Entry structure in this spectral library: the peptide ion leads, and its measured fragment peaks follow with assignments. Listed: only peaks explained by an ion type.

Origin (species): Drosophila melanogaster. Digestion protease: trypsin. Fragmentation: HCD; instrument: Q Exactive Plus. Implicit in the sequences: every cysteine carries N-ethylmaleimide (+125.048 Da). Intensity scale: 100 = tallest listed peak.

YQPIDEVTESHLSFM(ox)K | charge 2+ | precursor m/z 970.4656
136.076 Th / 43 = imm. Y; 147.113 Th / 5 = y(1);
183.150 Th / 9 = internal PI-CO; 211.145 Th / 4 = internal PI;
275.103 Th / 9 = b(2)-NH3; 292.130 Th / 34 = b(2);
294.148 Th / 5 = y(2); 326.171 Th / 12 = internal PID;
455.215 Th / 10 = internal PIDE; 528.249 Th / 9 = y(4);
554.282 Th / 8 = internal PIDEV; 641.333 Th / 5 = y(5);
719.831 Th / 5 = y(12)++; 720.334 Th / 5 = y(12)++ isotope;
778.393 Th / 6 = y(6); 792.900 Th / 23 = y(14)-CH4SO++;
815.893 Th / 7 = y(14)-H2O++; 824.899 Th / 100 = y(14)++;
865.430 Th / 8 = y(7); 938.460 Th / 9 = precursor-CH4SO++;
961.455 Th / 4 = precursor-H2O++; 994.466 Th / 4 = y(8);
1031.511 Th / 6 = y(9)-CH4SO; 1095.516 Th / 13 = y(9);
1194.575 Th / 6 = y(10); 1323.636 Th / 6 = y(11);
1374.661 Th / 6 = y(12)-CH4SO; 1438.655 Th / 17 = y(12);
1584.796 Th / 9 = y(14)-CH4SO; 1648.792 Th / 34 = y(14)
ID confidence: 0.99

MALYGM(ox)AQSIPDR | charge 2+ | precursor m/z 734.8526
104.053 Th / 6 = imm. M; 136.076 Th / 12 = imm. Y;
175.090 Th / 17 = a(2); 175.119 Th / 20 = y(1);
185.128 Th / 4 = internal AL; 203.085 Th / 57 = b(2);
249.160 Th / 10 = internal LY-CO; 277.155 Th / 4 = internal LY;
316.169 Th / 45 = b(3); 387.199 Th / 100 = y(3);
451.238 Th / 6 = a(4); 479.233 Th / 4 = b(4);
500.283 Th / 12 = y(4); 545.270 Th / 4 = y(10)-CH4SO++;
577.269 Th / 8 = y(10)++; 587.315 Th / 21 = y(5);
633.812 Th / 9 = y(11)++; 715.374 Th / 16 = y(6);
786.411 Th / 21 = y(7); 926.473 Th / 20 = y(9)-CH4SO;
933.445 Th / 10 = y(8); 990.468 Th / 58 = y(9);
1089.530 Th / 14 = y(10)-CH4SO; 1153.531 Th / 38 = y(10);
1266.614 Th / 7 = y(11)
ID confidence: 0.99

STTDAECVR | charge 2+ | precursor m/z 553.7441
84.045 Th / 18 = imm. E-H2O; 158.092 Th / 5 = y(1)-NH3;
161.092 Th / 66 = a(2); 171.077 Th / 28 = b(2)-H2O;
175.119 Th / 29 = y(1); 185.092 Th / 6 = internal TT-H2O;
189.087 Th / 82 = b(2); 199.072 Th / 9 = internal TD-H2O;
203.103 Th / 6 = internal TT; 217.082 Th / 26 = internal TD;
270.109 Th / 5 = internal TDA-H2O; 272.124 Th / 28 = b(3)-H2O;
274.187 Th / 6 = y(2); 288.119 Th / 6 = internal TDA;
387.151 Th / 6 = b(4)-H2O; 450.698 Th / 33 = y(7)-H2O++;
459.704 Th / 10 = y(7)++; 502.245 Th / 27 = y(3);
544.738 Th / 15 = precursor-H2O++; 631.287 Th / 44 = y(4);
702.324 Th / 73 = y(5); 817.351 Th / 71 = y(6);
918.399 Th / 100 = y(7)
ID confidence: 0.99

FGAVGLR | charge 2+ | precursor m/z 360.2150
72.082 Th / 6 = imm. V; 86.097 Th / 37 = imm. L/I;
120.081 Th / 100 = imm. F; 143.118 Th / 3 = internal AV-CO;
158.093 Th / 2 = y(1)-NH3; 171.113 Th / 3 = internal AV;
175.119 Th / 9 = y(1); 177.103 Th / 12 = a(2);
205.097 Th / 29 = b(2); 228.135 Th / 1 = internal GAV;
276.135 Th / 12 = b(3); 288.204 Th / 1 = y(2);
328.198 Th / 1 = y(3)-NH3; 345.225 Th / 19 = y(3);
444.293 Th / 14 = y(4); 515.331 Th / 18 = y(5);
572.352 Th / 37 = y(6)
ID confidence: 0.99

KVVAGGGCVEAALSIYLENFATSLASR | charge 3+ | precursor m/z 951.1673
249.160 Th / 13 = internal IY-CO; 262.151 Th / 36 = y(2);
277.154 Th / 15 = internal IY; 333.188 Th / 41 = y(3);
446.272 Th / 24 = y(4); 533.305 Th / 40 = y(5);
548.777 Th / 19 = b(11)++; 584.297 Th / 25 = b(12)++;
634.354 Th / 58 = y(6); 640.838 Th / 17 = b(13)++;
675.348 Th / 53 = b(14)-H2O++; 684.354 Th / 20 = b(14)++;
684.855 Th / 23 = b(14)++ isotope; 705.390 Th / 72 = y(7);
731.892 Th / 20 = b(15)-H2O++; 732.392 Th / 25 = b(15)-H2O++ isotope;
852.459 Th / 45 = y(8); 949.481 Th / 10 = y(9)-NH3;
966.502 Th / 81 = y(9); 1074.053 Th / 17 = b(20)++;
1077.544 Th / 10 = y(10)-H2O; 1095.544 Th / 100 = y(10);
1167.584 Th / 42 = b(12); 1191.608 Th / 11 = y(11)-NH3;
1208.629 Th / 73 = y(11); 1280.668 Th / 27 = b(13);
1349.690 Th / 45 = b(14)-H2O; 1353.684 Th / 12 = y(12)-H2O;
1354.674 Th / 23 = y(12)-NH3; 1367.700 Th / 20 = b(14);
1371.692 Th / 88 = y(12); 1462.781 Th / 12 = b(15)-H2O;
1480.790 Th / 44 = b(15); 1484.774 Th / 17 = y(13);
1571.811 Th / 22 = y(14); 1643.852 Th / 13 = b(16)
ID confidence: 0.99

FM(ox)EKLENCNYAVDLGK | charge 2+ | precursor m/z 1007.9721
147.113 Th / 13 = y(1); 186.124 Th / 5 = y(2)-H2O;
204.135 Th / 34 = y(2); 231.113 Th / 7 = b(2)-CH4SO;
240.134 Th / 14 = internal EK-H2O; 243.134 Th / 8 = internal LE;
258.145 Th / 9 = internal EK; 295.112 Th / 18 = b(2);
317.219 Th / 43 = y(3); 424.154 Th / 16 = b(3);
432.246 Th / 49 = y(4); 488.250 Th / 5 = b(4)-CH4SO;
531.315 Th / 18 = y(5); 552.248 Th / 10 = b(4);
601.335 Th / 12 = b(5)-CH4SO; 602.351 Th / 20 = y(6);
665.333 Th / 16 = b(5); 707.295 Th / 5 = b(10)++;
730.378 Th / 8 = b(6)-CH4SO; 734.300 Th / 5 = b(11)-NH3++;
765.414 Th / 5 = y(7); 794.376 Th / 16 = b(6);
796.393 Th / 12 = y(13)++; 849.860 Th / 10 = b(13)++;
860.916 Th / 17 = y(14)++; 975.968 Th / 100 = precursor-CH4SO++;
998.962 Th / 15 = precursor-H2O++; 999.459 Th / 22 = precursor-NH3++;
1107.516 Th / 13 = y(9); 1221.557 Th / 25 = y(10);
1350.601 Th / 32 = y(11); 1463.685 Th / 32 = y(12);
1484.612 Th / 6 = b(11); 1519.686 Th / 6 = b(12)-CH4SO;
1583.684 Th / 12 = b(12); 1591.780 Th / 6 = y(13);
1592.774 Th / 6 = y(13) isotope; 1634.708 Th / 7 = b(13)-CH4SO;
1698.716 Th / 11 = b(13); 1720.824 Th / 9 = y(14);
1811.795 Th / 5 = b(14)
ID confidence: 0.99